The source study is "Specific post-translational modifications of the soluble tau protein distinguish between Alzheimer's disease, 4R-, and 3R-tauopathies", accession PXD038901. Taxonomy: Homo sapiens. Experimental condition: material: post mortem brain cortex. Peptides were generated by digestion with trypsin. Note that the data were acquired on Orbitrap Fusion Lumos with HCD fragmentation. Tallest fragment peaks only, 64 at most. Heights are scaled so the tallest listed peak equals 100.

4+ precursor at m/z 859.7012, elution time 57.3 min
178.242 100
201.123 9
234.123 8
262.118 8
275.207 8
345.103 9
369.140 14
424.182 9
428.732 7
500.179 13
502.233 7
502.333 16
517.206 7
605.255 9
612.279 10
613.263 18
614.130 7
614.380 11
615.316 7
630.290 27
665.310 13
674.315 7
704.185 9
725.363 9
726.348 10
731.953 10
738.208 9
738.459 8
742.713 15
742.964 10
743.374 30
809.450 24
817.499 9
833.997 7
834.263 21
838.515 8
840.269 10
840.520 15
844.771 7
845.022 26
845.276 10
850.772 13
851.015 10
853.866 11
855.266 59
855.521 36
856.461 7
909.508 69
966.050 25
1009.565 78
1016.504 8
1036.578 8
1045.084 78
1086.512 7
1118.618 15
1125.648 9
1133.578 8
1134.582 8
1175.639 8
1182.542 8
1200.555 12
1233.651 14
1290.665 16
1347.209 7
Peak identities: int(SI) = 201.123, int(NF-CO) = 234.123, int(NF) = 262.118, y2 = 275.207, int(DDN) = 345.103, b4-NH3 = 369.140, b5-NH3 = 500.179, y4 = 502.333, b5 = 517.206, b6-H2O = 612.279, b6-NH3 = 613.263, b6 = 630.290, b7-H2O = 725.363, b7-NH3 = 726.348, b7 = 743.374, y14 2+ = 809.450, b8 = 856.461, y16 2+ = 909.508, y17 2+ = 966.050, y18 2+ = 1009.565, y19-NH3 2+ = 1036.578, y19 2+ = 1045.084, b10 = 1086.512, y20 2+ = 1118.618, y21 2+ = 1175.639, b11-H2O = 1182.542, b11 = 1200.555, y23 2+ = 1290.665, y24 2+ = 1347.209
Peptide call: QAADMILLDDNFASIVTGVEEGRLIFDNLKK, 90%
Molecular formula: C152H247N39O49S
Error: +0.0 ppm
Share of listed intensity explained: 52%
Bonds covered: 13 of 30
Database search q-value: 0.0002
Order not shown by the fragments: Q1-M5, V16-T17, G18-D27, N28-L29